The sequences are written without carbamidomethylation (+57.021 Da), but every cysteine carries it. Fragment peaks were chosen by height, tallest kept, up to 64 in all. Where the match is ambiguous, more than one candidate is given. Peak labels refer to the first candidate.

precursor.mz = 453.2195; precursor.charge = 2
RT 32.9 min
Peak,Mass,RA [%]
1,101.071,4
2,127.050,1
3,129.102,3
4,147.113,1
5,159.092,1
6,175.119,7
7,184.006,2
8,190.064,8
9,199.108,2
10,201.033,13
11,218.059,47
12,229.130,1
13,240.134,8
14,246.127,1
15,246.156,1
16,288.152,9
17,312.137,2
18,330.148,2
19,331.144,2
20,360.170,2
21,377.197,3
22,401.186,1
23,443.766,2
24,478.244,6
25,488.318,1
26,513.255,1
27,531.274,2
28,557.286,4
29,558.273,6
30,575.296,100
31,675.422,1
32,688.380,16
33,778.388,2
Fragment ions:
y1 +R: 175.12
y2 +A: 246.16
y3 +M: 377.20
y4 +T: 478.24
y5 +P: 575.30
y5 2+: 288.15
y6 +I: 688.38
b2 +GC: 218.06
b3 +I: 331.14
y2-NH3: 229.13
y3-NH3: 360.17
y5-H2O: 557.29
y5-NH3: 558.27
a2: 190.06
int. PT: 199.11
int. PTM-H2O: 312.14
int. PTM: 330.15
int. PTMA: 401.19
Call: GCIPTMAR (99%)
Mass error: -1.6 ppm; Cleavages seen: 6 of 7; Protein: Mitochondrial 2-oxoglutarate/malate carrier protein (SLC25A11, Q02978); Observed mass: 904.424 Da; Order not fixed by the main ion series: G1-C2

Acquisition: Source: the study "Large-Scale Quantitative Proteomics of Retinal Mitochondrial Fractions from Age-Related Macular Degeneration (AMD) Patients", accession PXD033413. Sample from Homo sapiens. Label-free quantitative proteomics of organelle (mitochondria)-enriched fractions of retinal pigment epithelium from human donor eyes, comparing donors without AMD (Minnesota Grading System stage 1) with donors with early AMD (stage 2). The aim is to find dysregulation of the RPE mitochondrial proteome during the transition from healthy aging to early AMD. Sample details: material: retinal pigment epithelium, organelle-enriched fraction; clinical group: no AMD (Minnesota Grading System stage 1). The protease here was trypsin. What were the spectra measured on? Orbitrap Fusion Lumos.